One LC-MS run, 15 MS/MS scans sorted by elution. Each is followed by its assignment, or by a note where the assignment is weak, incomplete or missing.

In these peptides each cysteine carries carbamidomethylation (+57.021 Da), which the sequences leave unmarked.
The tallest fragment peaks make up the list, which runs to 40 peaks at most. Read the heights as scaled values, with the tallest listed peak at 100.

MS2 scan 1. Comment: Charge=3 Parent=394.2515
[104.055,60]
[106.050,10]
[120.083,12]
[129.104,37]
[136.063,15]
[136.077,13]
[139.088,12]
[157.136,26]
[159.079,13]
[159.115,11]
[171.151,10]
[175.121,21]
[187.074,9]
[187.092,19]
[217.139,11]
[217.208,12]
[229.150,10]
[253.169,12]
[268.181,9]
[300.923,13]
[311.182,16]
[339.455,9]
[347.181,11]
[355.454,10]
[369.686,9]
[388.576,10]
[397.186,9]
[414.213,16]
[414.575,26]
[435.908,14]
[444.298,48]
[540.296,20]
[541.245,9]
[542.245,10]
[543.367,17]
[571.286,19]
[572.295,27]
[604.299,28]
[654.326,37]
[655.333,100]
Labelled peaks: 175.121 y1+, 444.298 y4+, 543.367 y5+, 268.181 b2-NH3+, 311.182 b5-NH3++, 388.576 precursor-NH3+++
Best candidate: KRPQQVGIVR
Probability correct: 0.90
Formula: C51H93N19O13
Bonds covered: 3 of 9
Protein's organism: Carnobacterium divergens

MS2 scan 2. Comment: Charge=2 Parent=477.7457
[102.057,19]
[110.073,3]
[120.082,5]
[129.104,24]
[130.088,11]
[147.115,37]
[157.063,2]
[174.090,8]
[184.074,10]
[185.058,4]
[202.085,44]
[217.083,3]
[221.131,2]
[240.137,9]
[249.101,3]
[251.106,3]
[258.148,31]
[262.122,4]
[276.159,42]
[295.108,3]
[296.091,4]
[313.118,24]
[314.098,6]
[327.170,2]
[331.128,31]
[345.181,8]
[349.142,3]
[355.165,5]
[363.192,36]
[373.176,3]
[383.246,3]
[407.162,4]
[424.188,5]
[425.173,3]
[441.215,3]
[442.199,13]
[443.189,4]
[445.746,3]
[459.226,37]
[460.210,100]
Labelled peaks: 147.115 y1+, 249.101 b2+, 130.088 y1-NH3+, 345.181 y6-NH3++, 110.073 H immonium
Best candidate: (pyro)-QHM(ox)LDAIK
Probability correct: 0.45
Next best: something else (prob. 0.55)

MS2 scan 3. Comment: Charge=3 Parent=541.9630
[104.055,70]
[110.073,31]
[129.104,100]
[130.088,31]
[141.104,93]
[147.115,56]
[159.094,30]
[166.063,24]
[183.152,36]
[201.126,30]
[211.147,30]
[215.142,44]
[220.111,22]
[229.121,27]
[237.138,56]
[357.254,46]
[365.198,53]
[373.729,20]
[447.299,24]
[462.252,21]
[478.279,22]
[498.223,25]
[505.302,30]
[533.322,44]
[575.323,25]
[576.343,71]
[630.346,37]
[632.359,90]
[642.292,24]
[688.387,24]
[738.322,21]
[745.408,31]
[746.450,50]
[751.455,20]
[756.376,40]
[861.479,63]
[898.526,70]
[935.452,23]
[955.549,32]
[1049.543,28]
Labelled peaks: 147.115 y1+, 447.299 y4+, 576.343 y5+, 746.450 y7+, 373.729 y7++, 861.479 y8+, 1049.543 y10+, 630.346 y12++, 237.138 b2+, 365.198 b4+, 462.252 b5+, 632.359 b7+, 935.452 b10+, 129.104 y1-H2O+, 130.088 y1-NH3+, 183.152 PL-CO internal, 211.147 PL internal, 104.055 M immonium, 110.073 H immonium
Best candidate: VHGAPLGMDGIEATKK
Probability correct: 0.99
Formula: C70H118N20O22S
Bonds covered: 11 of 15
Protein's organism: Carnobacterium divergens

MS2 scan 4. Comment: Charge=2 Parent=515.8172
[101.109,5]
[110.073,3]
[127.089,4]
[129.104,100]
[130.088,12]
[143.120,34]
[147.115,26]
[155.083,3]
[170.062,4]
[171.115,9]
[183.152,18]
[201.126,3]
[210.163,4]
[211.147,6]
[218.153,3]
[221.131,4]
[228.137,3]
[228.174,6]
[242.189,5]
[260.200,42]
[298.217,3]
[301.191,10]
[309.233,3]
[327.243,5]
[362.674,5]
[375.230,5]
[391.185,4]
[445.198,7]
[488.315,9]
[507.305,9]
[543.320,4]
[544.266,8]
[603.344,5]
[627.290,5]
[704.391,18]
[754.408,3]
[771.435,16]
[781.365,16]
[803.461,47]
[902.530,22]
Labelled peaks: 147.115 y1+, 260.200 y2+, 375.230 y3+, 488.315 y4+, 603.344 y5+, 704.391 y6+, 803.461 y7+, 902.530 y8+, 228.174 b2+, 327.243 b3+, 543.320 b5+, 771.435 b7+, 129.104 y1-H2O+, 130.088 y1-NH3+, 242.189 y2-H2O+, 210.163 b2-H2O+, 211.147 b2-NH3+, 309.233 b3-H2O+, 754.408 b7-NH3+, 101.109 a1+, 507.305 precursor-NH3++, 201.126 VT internal, 445.198 TDLD internal
Best candidate: KVVTDLDLK
Probability correct: 0.99
Formula: C46H83N11O15
Bonds covered: 8 of 8

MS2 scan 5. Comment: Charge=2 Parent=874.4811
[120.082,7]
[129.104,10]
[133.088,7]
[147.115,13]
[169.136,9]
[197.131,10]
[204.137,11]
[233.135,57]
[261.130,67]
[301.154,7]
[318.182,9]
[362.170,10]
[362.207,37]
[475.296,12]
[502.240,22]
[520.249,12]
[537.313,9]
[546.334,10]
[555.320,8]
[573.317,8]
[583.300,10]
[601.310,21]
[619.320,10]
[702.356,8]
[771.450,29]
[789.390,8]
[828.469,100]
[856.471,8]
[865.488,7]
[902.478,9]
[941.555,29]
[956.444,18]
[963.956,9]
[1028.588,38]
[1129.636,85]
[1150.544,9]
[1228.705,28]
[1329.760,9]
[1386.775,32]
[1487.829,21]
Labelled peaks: 147.115 y1+, 362.207 y3+, 475.296 y4+, 546.334 y5+, 771.450 y7+, 828.469 y8+, 941.555 y9+, 1028.588 y10+, 1129.636 y11+, 1228.705 y12+, 1329.760 y13+, 1386.775 y14+, 1487.829 y15+, 261.130 b2+, 520.249 b5+, 619.320 b6+, 129.104 y1-H2O+, 197.131 b2-CH4SO+, 502.240 b5-H2O+, 555.320 b6-CH4SO+, 601.310 b6-H2O+, 702.356 b7-H2O+, 789.390 b8-H2O+, 902.478 b9-H2O+, 233.135 a2+
Best candidate: M(ox)LTGTVTSIGPQAISQK
Probability correct: 0.99
Formula: C74H130N20O26S
Bonds covered: 13 of 16
Protein's organism: Carnobacterium divergens

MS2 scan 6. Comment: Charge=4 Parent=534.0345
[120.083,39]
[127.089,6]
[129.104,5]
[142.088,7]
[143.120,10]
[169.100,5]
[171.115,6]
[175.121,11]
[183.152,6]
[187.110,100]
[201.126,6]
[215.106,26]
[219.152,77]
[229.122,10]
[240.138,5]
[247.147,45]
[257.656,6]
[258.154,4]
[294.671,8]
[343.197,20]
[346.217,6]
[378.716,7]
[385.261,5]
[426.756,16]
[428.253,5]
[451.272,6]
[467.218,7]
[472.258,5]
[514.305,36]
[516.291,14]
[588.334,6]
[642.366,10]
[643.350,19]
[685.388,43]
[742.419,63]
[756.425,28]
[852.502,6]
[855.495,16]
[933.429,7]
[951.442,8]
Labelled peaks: 175.121 y1+, 451.272 y3+, 588.334 y4+, 294.671 y4++, 685.388 y5+, 343.197 y5++, 756.425 y6+, 378.716 y6++, 855.495 y7+, 428.253 y7++, 215.106 b2+, 467.218 b9-NH3++, 187.110 a2+
Best candidate: DVLGDHANQAGSLVAPHYLR
Probability correct: 0.90
Formula: C93H145N29O29
Bonds covered: 7 of 19
Protein's organism: Carnobacterium divergens

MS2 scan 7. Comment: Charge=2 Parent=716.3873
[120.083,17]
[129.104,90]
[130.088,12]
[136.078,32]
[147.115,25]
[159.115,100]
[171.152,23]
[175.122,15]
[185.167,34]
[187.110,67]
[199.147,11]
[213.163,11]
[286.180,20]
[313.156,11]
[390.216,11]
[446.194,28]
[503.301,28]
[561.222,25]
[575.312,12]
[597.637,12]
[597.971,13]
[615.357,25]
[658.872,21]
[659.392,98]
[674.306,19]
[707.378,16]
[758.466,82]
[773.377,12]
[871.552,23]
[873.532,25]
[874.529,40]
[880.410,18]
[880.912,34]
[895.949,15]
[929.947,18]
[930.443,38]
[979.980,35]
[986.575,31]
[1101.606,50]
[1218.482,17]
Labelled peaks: 175.122 y1+, 390.216 y3+, 503.301 y4+, 659.392 y6+, 758.466 y7+, 871.552 y8+, 986.575 y9+, 1101.606 y10+, 615.357 y11++, 658.872 y12++, 446.194 b4+, 561.222 b5+, 674.306 b6+, 773.377 b7+, 313.156 b3-H2O+, 707.378 precursor-H2O++, 185.167 IV-CO internal, 213.163 IV internal
Best candidate: DSKDDIVGVLNTR
Probability correct: 0.99
Formula: C59H102N18O23
Bonds covered: 10 of 12

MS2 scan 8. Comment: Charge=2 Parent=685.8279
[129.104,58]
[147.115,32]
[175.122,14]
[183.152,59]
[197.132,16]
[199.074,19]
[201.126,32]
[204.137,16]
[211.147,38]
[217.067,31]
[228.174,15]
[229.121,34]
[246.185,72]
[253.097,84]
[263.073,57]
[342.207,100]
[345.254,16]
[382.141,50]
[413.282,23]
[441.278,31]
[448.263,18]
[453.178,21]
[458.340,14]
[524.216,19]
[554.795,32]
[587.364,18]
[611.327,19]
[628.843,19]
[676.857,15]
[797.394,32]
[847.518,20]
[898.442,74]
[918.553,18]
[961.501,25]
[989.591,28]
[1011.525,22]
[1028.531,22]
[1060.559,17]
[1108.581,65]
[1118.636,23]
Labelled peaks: 147.115 y1+, 448.263 y4+, 611.327 y5+, 797.394 y7+, 898.442 y8+, 1011.525 y9+, 1108.581 y10+, 554.795 y10++, 263.073 b2+, 129.104 y1-H2O+, 199.074 b2-CH4SO+
Best candidate: M(ox)DPITGEYGPFK
Probability correct: 0.99
Formula: C62H91N13O20S
Bonds covered: 7 of 11

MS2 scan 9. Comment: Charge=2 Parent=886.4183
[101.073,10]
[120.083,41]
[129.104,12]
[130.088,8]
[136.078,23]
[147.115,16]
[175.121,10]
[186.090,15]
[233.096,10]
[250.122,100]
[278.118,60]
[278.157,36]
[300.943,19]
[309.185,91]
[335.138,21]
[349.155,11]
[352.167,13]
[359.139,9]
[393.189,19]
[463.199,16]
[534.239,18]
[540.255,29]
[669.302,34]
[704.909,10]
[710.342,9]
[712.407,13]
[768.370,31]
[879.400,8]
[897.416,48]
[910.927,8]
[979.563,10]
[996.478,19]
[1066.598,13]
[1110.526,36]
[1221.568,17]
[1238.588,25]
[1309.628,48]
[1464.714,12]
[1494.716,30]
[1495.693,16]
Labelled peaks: 147.115 y1+, 278.157 y2+, 393.189 y3+, 540.255 y4+, 669.302 y5+, 768.370 y6+, 897.416 y7+, 996.478 y8+, 1110.526 y9+, 1238.588 y10+, 1309.628 y11+, 1494.716 y13+, 278.118 b2+, 335.138 b3+, 463.199 b4+, 534.239 b5+, 129.104 y1-H2O+, 130.088 y1-NH3+, 879.400 y7-H2O+, 1221.568 y10-NH3+, 710.342 y12-H2O++, 250.122 a2+, 186.090 GQ internal, 349.155 YGQ internal, 101.073 Q immonium, 120.083 F immonium, 136.078 Y immonium
Best candidate: NYGQAQNVEVEFDMK
Probability correct: 0.99
Formula: C76H114N20O27S
Bonds covered: 13 of 14
Protein's organism: Carnobacterium divergens

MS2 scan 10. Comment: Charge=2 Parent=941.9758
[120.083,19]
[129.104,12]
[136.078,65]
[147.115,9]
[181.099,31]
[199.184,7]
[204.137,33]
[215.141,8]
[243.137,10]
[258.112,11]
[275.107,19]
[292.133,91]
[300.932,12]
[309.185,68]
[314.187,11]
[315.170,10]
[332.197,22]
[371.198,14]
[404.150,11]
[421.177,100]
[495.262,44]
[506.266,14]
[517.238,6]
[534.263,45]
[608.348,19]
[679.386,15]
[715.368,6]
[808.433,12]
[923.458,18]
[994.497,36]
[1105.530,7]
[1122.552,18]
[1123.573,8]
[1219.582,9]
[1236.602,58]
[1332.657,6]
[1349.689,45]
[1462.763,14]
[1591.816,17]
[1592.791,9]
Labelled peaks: 147.115 y1+, 204.137 y2+, 332.197 y3+, 495.262 y4+, 608.348 y5+, 679.386 y6+, 808.433 y7+, 923.458 y8+, 994.497 y9+, 1122.552 y10+, 1236.602 y11+, 1349.689 y12+, 1462.763 y13+, 1591.816 y14+, 292.133 b2+, 421.177 b3+, 534.263 b4+, 129.104 y1-H2O+, 314.187 y3-H2O+, 315.170 y3-NH3+, 1105.530 y10-NH3+, 1219.582 y11-NH3+, 1332.657 y12-NH3+, 275.107 b2-NH3+, 404.150 b3-NH3+, 517.238 b4-NH3+, 506.266 a4+, 215.141 EI-CO internal, 243.137 EI internal, 258.112 QE internal, 371.198 QEI internal, 136.078 Y immonium
Best candidate: YQEIINQADEALYQGK
Probability correct: 0.99
Formula: C83H127N21O29
Bonds covered: 14 of 15
Protein's organism: Carnobacterium divergens

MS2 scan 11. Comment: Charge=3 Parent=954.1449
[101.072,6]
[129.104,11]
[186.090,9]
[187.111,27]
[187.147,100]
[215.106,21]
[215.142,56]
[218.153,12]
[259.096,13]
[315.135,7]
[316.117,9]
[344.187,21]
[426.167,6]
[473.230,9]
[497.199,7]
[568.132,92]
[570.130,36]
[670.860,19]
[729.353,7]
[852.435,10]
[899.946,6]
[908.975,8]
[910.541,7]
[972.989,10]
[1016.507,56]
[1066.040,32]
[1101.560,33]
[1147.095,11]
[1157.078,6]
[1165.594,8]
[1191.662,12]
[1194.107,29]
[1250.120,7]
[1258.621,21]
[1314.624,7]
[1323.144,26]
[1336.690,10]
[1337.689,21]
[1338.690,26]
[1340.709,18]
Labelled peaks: 218.153 y2+, 1016.507 y19++, 1066.040 y20++, 1101.560 y21++, 1165.594 y22++, 1194.107 y23++, 1258.621 y24++, 1323.144 y25++, 215.142 b2+, 344.187 b3+, 473.230 b4+, 729.353 b7+, 1157.078 y22-NH3++, 1250.120 y24-NH3++, 1314.624 y25-NH3++, 187.147 a2+, 186.090 GQ internal, 187.111 VD-CO internal, 215.106 VD internal, 259.096 EE internal, 315.135 EGQ internal, 316.117 EEG internal, 101.072 Q immonium
Best candidate: TLEEGQAVTFEVEDGQRGPQAANVDKA picked at isotope +1
Probability correct: 0.90
Next best: TLEEGQAVSFEVEEGNRGPQAANVEKA picked at isotope +1 (prob. 0.05)
Different peptides fit this precursor.
Formula: C120H191N35O46
Bonds covered: 8 of 26

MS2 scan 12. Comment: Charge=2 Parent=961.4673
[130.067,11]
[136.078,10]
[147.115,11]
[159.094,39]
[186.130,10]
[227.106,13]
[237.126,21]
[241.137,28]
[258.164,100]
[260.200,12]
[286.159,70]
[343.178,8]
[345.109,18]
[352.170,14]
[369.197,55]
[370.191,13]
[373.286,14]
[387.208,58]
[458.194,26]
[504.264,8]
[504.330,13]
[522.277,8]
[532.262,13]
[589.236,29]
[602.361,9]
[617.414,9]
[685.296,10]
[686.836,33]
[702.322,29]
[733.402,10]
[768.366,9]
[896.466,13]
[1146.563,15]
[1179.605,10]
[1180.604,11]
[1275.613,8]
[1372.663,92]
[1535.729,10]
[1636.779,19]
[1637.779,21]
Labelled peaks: 147.115 y1+, 260.200 y2+, 602.361 y5+, 733.402 y6+, 896.466 y7+, 1146.563 y9+, 1275.613 y10+, 1372.663 y11+, 686.836 y11++, 1535.729 y12+, 768.366 y12++, 1636.779 y13+, 286.159 b2+, 387.208 b3+, 369.197 b3-H2O+, 532.262 b4-H2O+, 258.164 a2+, 227.106 PE internal, 136.078 Y immonium, 159.094 W immonium, 1637.779 y13+ M+1
Best candidate: WVTYPESYYMNEVIK
Probability correct: 0.99
Formula: C91H128N18O26S
Bonds covered: 10 of 14

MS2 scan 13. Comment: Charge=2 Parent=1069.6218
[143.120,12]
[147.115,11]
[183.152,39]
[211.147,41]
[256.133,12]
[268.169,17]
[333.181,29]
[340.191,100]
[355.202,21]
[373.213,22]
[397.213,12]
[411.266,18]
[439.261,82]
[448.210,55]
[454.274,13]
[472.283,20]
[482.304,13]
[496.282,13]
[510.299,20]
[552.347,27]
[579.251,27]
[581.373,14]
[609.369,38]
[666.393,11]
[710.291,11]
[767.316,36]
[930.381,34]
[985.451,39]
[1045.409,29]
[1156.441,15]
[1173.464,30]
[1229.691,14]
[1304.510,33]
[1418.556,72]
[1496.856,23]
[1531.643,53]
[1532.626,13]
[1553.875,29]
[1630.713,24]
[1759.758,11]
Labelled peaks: 147.115 y1+, 1229.691 y11+, 1496.856 y14+, 1553.875 y15+, 373.213 b4+, 472.283 b5+, 256.133 b3-H2O+, 355.202 b4-H2O+, 454.274 b5-H2O+
Best candidate: ATTVVIGPGLGLDDQSQLILK
Probability correct: 0.90
Formula: C95H164N24O31
Bonds covered: 6 of 20
Protein's organism: Carnobacterium divergens
Probably mixed in: GIPLEVINMQDYGMMNGEK, charge 2, m/z 1070.01; its peaks: 268.169 b3+, 333.181 y3+, 510.299 b5+, 609.369 b6+

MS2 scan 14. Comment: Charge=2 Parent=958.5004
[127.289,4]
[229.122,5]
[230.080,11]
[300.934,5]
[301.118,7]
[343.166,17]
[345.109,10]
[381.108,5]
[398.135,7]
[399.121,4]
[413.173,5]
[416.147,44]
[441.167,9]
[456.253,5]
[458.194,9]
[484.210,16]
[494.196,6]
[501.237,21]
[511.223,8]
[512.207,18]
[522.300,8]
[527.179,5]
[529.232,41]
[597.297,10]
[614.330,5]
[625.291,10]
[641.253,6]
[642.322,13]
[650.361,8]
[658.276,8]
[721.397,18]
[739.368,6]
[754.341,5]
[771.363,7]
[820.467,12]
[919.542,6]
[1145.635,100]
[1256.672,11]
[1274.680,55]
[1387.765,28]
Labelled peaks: 522.300 y4+, 650.361 y5+, 721.397 y6+, 820.467 y7+, 919.542 y8+, 1145.635 y10+, 1274.680 y11+, 1387.765 y12+, 301.118 b3+, 416.147 b4+, 529.232 b5+, 642.322 b6+, 771.363 b7+, 1256.672 y11-H2O+, 398.135 b4-H2O+, 399.121 b4-NH3+, 511.223 b5-H2O+, 512.207 b5-NH3+, 625.291 b6-NH3+, 754.341 b7-NH3+, 501.237 a5+, 229.122 DL internal, 230.080 DN internal, 343.166 NDL internal, 345.109 DND internal, 456.253 NDLI internal, 458.194 DNDL internal
Best candidate: ADNDLIEPEVVAQDFLK
Probability correct: 0.99
Formula: C85H134N20O30
Bonds covered: 10 of 16

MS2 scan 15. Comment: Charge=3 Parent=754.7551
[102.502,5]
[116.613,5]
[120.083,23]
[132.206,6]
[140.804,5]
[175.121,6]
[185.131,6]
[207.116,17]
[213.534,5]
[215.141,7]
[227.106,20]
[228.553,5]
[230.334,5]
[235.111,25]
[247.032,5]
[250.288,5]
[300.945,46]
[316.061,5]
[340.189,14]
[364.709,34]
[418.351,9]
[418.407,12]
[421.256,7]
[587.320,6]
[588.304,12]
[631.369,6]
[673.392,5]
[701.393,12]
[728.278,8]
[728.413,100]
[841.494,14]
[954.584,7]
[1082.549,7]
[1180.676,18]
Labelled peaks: 175.121 y1+, 631.369 y5+, 728.413 y6+, 364.709 y6++, 841.494 y7+, 421.256 y7++, 954.584 y8+, 1180.676 y10+, 235.111 b2+, 1082.549 b9+, 207.116 a2+, 215.141 TI internal, 227.106 PE internal, 340.189 LPE internal, 701.393 PETIFL internal, 120.083 F immonium
Best candidate: AYFPETIFLPEILPSIQQR
Probability correct: 0.90
Formula: C108H164N24O29
Bonds covered: 7 of 18
Protein's organism: Carnobacterium divergens

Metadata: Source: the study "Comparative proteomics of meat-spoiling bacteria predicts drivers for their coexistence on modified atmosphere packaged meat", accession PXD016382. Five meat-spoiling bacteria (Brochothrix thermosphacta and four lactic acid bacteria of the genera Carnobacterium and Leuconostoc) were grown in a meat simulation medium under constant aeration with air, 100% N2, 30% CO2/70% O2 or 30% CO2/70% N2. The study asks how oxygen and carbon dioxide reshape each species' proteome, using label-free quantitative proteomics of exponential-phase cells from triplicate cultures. Conditions of this sample: material: bacterial cells; medium: meat simulation medium; time: exponential growth phase. Enzymatic digestion was performed using trypsin. The instrument in this experiment was Q Exactive HF-X; ions were fragmented by HCD.